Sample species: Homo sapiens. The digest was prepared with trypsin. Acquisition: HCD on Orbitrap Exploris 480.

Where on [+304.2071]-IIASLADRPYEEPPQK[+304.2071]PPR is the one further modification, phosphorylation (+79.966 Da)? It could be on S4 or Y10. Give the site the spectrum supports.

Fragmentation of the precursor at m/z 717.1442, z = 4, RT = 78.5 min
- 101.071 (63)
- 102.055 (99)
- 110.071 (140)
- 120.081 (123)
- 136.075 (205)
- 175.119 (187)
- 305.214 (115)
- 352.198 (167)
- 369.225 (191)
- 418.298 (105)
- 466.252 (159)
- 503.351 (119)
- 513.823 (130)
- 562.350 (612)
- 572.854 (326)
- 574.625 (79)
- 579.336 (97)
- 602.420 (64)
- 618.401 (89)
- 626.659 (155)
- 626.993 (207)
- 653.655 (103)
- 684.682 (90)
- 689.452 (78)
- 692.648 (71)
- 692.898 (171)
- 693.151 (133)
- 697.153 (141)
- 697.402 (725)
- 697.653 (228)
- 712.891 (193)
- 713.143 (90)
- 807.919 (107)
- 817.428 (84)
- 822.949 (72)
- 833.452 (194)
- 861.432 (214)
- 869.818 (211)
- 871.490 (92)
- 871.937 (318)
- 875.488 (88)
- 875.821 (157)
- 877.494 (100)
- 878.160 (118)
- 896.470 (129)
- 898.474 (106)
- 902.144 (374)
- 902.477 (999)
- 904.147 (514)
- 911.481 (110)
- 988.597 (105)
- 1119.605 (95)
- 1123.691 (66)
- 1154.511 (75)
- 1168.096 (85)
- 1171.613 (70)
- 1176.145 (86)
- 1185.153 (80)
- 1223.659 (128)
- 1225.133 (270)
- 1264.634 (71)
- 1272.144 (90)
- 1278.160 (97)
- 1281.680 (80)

Y10 is the modified position, so the peptide reads [+304.2071]-IIASLADRPY[+79.9663]EEPPQK[+304.2071]PPR. The ions b8++ at 572.854, y12+++ at 626.659 and y11++ at 861.432 fit Y10 and not S4.

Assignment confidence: 99%
Peak annotations: 562.350 -> y7++ | 572.854 -> b8++ | 871.937 -> b12++ | 861.432 -> y11++ | 626.993 -> y12+++ isotope | 136.075 -> immonium Y | 712.891 -> precursor-NH3++++ | 369.225 -> y3 | 175.119 -> y1 | 692.898 -> precursor-H3PO4++++ isotope | 352.198 -> y3-NH3 | 626.659 -> y12+++ | 693.151 -> precursor-H3PO4++++ 2nd isotope | 513.823 -> y6++ | 305.214 -> tag ion | 988.597 -> b7 | 418.298 -> b1 | 102.055 -> immonium E | 713.143 -> precursor-NH3++++ isotope | 1168.096 -> y17++ | 574.625 -> y11+++ | 689.452 -> b4 | 692.648 -> precursor-H3PO4++++ | 1123.691 -> y7 | 602.420 -> b3 | 101.071 -> immonium Q